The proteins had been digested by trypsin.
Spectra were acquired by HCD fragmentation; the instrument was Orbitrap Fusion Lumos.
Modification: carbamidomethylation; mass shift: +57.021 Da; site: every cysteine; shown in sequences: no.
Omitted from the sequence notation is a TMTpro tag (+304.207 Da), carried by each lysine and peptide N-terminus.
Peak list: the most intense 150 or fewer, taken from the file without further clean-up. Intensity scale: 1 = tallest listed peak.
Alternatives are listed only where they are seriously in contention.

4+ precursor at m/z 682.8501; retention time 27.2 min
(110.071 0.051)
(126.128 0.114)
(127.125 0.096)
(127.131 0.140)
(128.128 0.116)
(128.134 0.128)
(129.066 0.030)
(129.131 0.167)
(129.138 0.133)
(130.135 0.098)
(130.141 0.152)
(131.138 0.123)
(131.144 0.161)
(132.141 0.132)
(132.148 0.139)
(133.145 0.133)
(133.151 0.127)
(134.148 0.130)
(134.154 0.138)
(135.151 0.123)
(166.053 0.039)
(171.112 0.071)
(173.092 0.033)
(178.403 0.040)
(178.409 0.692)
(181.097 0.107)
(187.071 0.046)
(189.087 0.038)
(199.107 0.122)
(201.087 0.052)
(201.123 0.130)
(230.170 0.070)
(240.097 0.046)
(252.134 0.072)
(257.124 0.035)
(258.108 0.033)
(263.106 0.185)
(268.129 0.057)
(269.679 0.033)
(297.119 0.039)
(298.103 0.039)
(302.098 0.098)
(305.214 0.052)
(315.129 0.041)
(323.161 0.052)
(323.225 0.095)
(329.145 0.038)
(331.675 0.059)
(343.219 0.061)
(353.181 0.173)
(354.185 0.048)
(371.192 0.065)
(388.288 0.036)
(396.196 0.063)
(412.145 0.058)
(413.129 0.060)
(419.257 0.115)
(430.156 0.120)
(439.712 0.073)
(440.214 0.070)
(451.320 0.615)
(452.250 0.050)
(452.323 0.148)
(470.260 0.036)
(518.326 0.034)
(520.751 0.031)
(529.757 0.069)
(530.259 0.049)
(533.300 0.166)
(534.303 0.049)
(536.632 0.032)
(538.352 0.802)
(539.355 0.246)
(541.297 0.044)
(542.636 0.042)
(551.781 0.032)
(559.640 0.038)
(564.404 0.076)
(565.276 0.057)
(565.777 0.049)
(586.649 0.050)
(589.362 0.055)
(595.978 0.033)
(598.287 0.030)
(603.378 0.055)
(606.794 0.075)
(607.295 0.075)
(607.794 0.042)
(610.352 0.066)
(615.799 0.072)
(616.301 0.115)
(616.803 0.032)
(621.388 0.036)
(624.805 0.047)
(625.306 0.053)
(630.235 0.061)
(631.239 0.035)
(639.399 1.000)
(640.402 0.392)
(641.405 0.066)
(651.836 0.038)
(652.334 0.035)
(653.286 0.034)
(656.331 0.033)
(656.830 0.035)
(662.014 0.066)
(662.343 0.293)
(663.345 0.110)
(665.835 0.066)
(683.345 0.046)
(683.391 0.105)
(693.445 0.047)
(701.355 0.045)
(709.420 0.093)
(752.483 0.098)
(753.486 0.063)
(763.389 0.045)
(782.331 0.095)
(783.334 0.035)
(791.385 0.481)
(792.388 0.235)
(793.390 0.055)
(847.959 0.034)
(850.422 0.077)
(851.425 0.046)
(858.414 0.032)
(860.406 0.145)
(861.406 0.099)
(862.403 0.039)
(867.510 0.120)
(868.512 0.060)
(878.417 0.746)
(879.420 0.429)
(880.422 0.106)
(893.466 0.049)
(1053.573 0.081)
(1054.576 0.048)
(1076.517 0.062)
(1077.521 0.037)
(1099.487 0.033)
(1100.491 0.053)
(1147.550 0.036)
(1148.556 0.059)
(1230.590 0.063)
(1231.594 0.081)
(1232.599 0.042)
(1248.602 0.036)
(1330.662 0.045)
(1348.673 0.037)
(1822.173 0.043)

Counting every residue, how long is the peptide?
It has 20 residues.

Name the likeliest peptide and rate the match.
1) NNEESPTATVAEQGEDITSK 99%

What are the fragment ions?
451.32 -> y1, 538.35 -> y2, 269.68 -> y2++, 639.40 -> y3, 752.48 -> y4, 867.51 -> y5, 1053.57 -> y7, 419.26 -> b1, 533.30 -> b2, 662.34 -> b3, 791.39 -> b4, 878.42 -> b5, 1076.52 -> b7, 1147.55 -> b8, 1248.60 -> b9, 621.39 -> y3-H2O, 860.41 -> b5-H2O, 1230.59 -> b9-H2O, 763.39 -> a4, 850.42 -> a5, 171.11 -> VA internal, 173.09 -> TA internal, 181.10 -> PT-H2O internal, 187.07 -> GE internal, 189.09 -> TS internal, 199.11 -> PT internal, 201.09 -> AE internal, 201.12 -> TV internal, 240.10 -> EQ-H2O internal, 258.11 -> EQ internal, 297.12 -> EQG-H2O internal, 302.10 -> GED internal, 315.13 -> EQG internal, 329.15 -> AEQ internal, 371.19 -> PTAT internal, 430.16 -> QGED internal, 470.26 -> PTATV internal, 541.30 -> PTATVA internal, 305.21 -> cleaved tag, 126.13 -> tag reporter, 127.13 -> tag reporter, 127.13 -> tag reporter, 128.13 -> tag reporter, 128.13 -> tag reporter, 129.13 -> tag reporter, 129.14 -> tag reporter, 130.14 -> tag reporter, 130.14 -> tag reporter, 131.14 -> tag reporter, 131.14 -> tag reporter, 132.14 -> tag reporter, 132.15 -> tag reporter, 133.15 -> tag reporter, 133.15 -> tag reporter, 134.15 -> tag reporter, 134.15 -> tag reporter, 135.15 -> tag reporter, 452.32 -> y1 13C, 534.30 -> b2 13C, 539.36 -> y2 13C, 640.40 -> y3 13C, 641.41 -> y3 13C2, 663.35 -> b3 13C, 753.49 -> y4 13C, 792.39 -> b4 13C, 793.39 -> b4 13C2, 851.43 -> a5 13C, 861.41 -> b5-H2O 13C, 862.40 -> b5-H2O 13C2, 868.51 -> y5 13C, 879.42 -> b5 13C, 880.42 -> b5 13C2, 1054.58 -> y7 13C, 1077.52 -> b7 13C, 1231.59 -> b9-H2O 13C, 1232.60 -> b9-H2O 13C2

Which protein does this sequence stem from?
Peptidyl-prolyl cis-trans isomerase FKBP5 (FKBP5, Q13451), residues 9 to 28.